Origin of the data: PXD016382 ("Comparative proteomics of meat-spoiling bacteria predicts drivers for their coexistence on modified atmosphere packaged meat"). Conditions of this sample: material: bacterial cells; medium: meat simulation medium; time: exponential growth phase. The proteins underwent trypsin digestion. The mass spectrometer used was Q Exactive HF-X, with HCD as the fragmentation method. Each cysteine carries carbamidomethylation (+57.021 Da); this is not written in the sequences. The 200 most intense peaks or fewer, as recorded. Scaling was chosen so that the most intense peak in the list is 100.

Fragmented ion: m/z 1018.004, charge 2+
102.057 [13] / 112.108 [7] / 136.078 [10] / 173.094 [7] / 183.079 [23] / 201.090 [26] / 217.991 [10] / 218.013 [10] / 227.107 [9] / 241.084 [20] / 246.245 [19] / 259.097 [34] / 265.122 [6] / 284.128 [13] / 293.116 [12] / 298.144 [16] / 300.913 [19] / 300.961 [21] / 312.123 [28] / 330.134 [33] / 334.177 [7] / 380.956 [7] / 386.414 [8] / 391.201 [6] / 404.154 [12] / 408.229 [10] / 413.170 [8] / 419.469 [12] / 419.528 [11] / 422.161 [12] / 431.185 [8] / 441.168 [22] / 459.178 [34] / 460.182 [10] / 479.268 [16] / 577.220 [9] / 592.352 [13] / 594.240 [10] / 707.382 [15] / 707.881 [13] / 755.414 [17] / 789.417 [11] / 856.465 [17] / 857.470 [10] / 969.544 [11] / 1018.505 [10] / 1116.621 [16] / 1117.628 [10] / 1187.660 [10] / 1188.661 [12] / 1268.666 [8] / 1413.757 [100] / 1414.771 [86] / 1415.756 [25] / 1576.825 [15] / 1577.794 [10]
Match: EAEEYPEAFLTYLANFK [very strong]
Mods: none
Calculated monoisotopic mass: 2033.9622 Da
Matched intensity: 74%
Cleavages seen: 12 of 16
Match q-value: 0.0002
From protein: Nicotinate phosphoribosyltransferase (RAK27_09005, A0AAW9K3K9)
Protein positions: 78-94
Order taken from the database: E1-A2, P6-E7, N15-K17
Ion assignments: {"102.057": "a1", "136.078": "Imm-Y", "173.094": "a2", "183.079": "b2-H2O", "201.090": "b2", "227.107": "internal PE", "241.084": "internal EE-H2O", "259.097": "internal EE", "265.122": "internal TY", "293.116": "internal EY", "298.144": "internal PEA", "312.123": "b3-H2O", "330.134": "b3", "391.201": "y3-NH3", "408.229": "y3", "422.161": "internal EEY", "431.185": "a4", "441.168": "b4-H2O", "459.178": "b4", "460.182": "b4 M+1", "479.268": "y4", "592.352": "y5", "707.382": "y12 2+", "707.881": "y12 2+ M+1", "755.414": "y6", "856.465": "y7", "857.470": "y7 M+1", "969.544": "y8", "1116.621": "y9", "1117.628": "y9 M+1", "1187.660": "y10", "1188.661": "y10 M+1", "1413.757": "y12", "1414.771": "y12 M+1", "1576.825": "y13"}